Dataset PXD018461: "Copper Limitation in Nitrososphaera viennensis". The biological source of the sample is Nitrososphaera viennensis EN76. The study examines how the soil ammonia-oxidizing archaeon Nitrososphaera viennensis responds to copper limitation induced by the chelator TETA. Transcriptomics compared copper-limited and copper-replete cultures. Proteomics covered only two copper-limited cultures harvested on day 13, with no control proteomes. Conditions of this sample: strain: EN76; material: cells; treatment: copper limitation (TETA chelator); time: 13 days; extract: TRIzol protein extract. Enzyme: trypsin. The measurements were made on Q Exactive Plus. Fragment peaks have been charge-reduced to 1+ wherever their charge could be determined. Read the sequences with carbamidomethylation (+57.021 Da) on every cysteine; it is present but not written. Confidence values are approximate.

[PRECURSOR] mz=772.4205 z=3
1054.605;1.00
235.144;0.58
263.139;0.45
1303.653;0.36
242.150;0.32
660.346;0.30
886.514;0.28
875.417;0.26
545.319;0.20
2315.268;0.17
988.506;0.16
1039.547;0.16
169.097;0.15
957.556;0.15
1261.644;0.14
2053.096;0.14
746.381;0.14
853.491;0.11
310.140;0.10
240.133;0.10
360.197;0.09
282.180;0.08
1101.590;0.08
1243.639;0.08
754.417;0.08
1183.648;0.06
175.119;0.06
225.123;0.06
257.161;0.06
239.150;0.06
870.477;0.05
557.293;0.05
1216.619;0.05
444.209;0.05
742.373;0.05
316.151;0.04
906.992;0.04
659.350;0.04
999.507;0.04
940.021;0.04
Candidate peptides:
* YVLQKEQDKEPAILDLAWR (probable, 90%)
PTMs: none | Formula: C106H167N27O31 | Calculated monoisotopic mass: 2314.2321 Da | Share of listed intensity explained: 63% | Bond coverage: 8 of 18 | Species: Nitrososphaera viennensis | Measured neutral mass: 2314.240 Da | Order not fixed by the main ion series: Y1-V2, L3-K9, L16-W18
Assigned peaks: 169.10: internal PA, 175.12: y1, 235.14: a2, 242.15: internal LQ, 257.16: internal QK, 263.14: b2, 282.18: internal PAI, 545.32: y4, 660.35: y5, 886.51: y7, 957.56: y8, 1054.61: y9, 1183.65: y10, 1243.64: b10-18, 1261.64: b10, 2053.10: y17